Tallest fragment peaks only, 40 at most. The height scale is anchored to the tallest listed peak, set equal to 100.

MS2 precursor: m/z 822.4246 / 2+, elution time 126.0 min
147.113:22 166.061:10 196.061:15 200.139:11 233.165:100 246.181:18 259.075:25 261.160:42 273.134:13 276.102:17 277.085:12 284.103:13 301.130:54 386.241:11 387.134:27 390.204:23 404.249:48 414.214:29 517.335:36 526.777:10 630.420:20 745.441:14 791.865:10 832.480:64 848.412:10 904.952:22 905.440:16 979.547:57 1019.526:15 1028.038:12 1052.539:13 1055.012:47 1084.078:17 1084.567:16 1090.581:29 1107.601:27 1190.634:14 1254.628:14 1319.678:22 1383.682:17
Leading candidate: FIEM[+15.9949]QFSDILGTVK
Match confidence: near certain
Close rivals: nothing close
Chemical formula: C75H118N16O23S; Monoisotopic mass: 1642.8276 Da; Share of listed intensity explained: 62%; Cleavages seen: 11 of 13; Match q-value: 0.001; Precursor neutral mass: 1642.835 Da; Residues the ladder does not order: F1-I2, G11-T12
Fragment matches:
147.113 22 y1+
166.061 10 none
196.061 15 none
200.139 11 none
233.165 100 a2+
246.181 18 y2+
259.075 25 int EM[+15.9949]-H2O
261.160 42 b2+
273.134 13 none
276.102 17 int M[+15.9949]Q
277.085 12 int EM[+15.9949]
284.103 13 none
301.130 54 none
386.241 11 y4-H2O+
387.134 27 none
390.204 23 b3+
404.249 48 y4+
414.214 29 none
517.335 36 y5+
526.777 10 none
630.420 20 y6+
745.441 14 y7+
791.865 10 none
832.480 64 y8+
848.412 10 none
904.952 22 none
905.440 16 none
979.547 57 y9+
1019.526 15 none
1028.038 12 none
1052.539 13 none
1055.012 47 none
1084.078 17 none
1084.567 16 none
1090.581 29 y10-NH3+
1107.601 27 y10+
1190.634 14 none
1254.628 14 y11+
1319.678 22 y12-CH4SO+
1383.682 17 y12+

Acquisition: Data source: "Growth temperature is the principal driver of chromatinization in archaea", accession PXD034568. Anaerobic 10-day cultures pelleted; PreOmics iST kit lysis, sonication, Trypsin/LysC digestion; 100 µg loaded. Label-free DDA on Q Exactive with nano- or micro-flow C18 LC, positive mode, HCD top-12/top-10. Sample details: organism: Methanomassiliicoccus luminyensis; strain: DSM 25720; material: cells; extract: whole cell extract; time: 10 days growth. The peptides come from proteins digested with trypsin. Which instrument and fragmentation? Q Exactive and HCD.